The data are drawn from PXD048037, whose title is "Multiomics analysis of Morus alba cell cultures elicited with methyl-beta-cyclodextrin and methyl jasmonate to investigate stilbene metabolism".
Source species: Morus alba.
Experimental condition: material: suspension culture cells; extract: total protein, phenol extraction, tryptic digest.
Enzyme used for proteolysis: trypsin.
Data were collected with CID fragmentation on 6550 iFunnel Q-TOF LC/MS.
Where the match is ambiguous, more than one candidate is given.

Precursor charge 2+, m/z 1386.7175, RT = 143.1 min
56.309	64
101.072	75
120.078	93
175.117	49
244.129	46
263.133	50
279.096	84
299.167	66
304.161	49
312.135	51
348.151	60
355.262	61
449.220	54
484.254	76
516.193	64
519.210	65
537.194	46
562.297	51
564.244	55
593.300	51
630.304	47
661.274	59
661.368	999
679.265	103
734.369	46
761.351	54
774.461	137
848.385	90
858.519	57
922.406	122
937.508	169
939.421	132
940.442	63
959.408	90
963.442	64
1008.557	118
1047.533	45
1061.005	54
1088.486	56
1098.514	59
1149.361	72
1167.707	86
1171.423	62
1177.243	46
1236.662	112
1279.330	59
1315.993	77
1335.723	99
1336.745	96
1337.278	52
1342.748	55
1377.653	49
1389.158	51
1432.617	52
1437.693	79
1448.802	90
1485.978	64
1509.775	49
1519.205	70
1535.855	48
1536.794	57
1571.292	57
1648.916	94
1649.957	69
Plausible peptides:
1) FDDGPFFLGQLSLVDIAYIPFIER, 99%
Molecular formula: C134H194N28O36; Intensity explained: 48%; Bonds covered: 13 of 23; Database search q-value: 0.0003; Source protein: glutathione transferase (L484_005714, W9QWL1); Location: 171-194; Precursor neutral mass: 2771.420 Da
Assignments: 175.117 y(1), 304.161 y(2), 661.368 y(5), 774.461 y(6), 937.508 y(7), 1008.557 y(8), 1236.662 y(10), 1335.723 y(11), 1448.802 y(12), 1535.855 y(13), 1648.916 y(14), 679.265 b(6), 939.421 b(8), 1437.693 b(13), 1536.794 b(14), 661.274 b(6)-H2O, 562.297 PFFLG internal, 101.072 immonium Q, 120.078 immonium F